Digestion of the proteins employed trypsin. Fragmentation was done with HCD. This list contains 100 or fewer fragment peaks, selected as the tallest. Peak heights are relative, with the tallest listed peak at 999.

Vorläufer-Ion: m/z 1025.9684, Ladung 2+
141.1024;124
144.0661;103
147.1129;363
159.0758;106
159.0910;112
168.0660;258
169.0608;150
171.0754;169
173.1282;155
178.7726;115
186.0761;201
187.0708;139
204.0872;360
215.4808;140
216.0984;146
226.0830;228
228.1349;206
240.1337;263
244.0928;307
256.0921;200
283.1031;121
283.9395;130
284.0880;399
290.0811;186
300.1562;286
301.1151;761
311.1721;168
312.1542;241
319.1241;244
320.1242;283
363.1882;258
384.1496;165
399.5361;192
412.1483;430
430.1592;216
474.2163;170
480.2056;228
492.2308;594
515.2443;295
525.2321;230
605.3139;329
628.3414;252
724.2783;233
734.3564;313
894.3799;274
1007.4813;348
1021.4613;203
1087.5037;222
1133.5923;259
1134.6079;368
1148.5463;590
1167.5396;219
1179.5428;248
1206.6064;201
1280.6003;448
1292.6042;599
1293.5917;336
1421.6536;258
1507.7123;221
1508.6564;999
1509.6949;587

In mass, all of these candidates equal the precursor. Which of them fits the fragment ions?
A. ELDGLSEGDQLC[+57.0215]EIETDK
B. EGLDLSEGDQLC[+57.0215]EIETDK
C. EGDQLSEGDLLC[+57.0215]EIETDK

EGDQLSEGDLLC[+57.0215]EIETDK, choice C. Series b and y, matched ions: 7 for A, 9 for B and 12 for C.

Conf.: fairly high
Labelled peaks: 1508.6564 y13, 301.1151 GDQ internal, 1292.6042 y11, 492.2308 y4, 412.1483 b4-H2O, 284.0880 b3-H2O, 147.1129 y1, 1007.4813 y8, 605.3139 y5, 734.3564 y6, 894.3799 y7, 363.1882 y3, 1421.6536 y12, 525.2321 b5-H2O, 430.1592 b4, 474.2163 y4-H2O, 169.0608 b2-H2O, 187.0708 b2, 159.0758 a2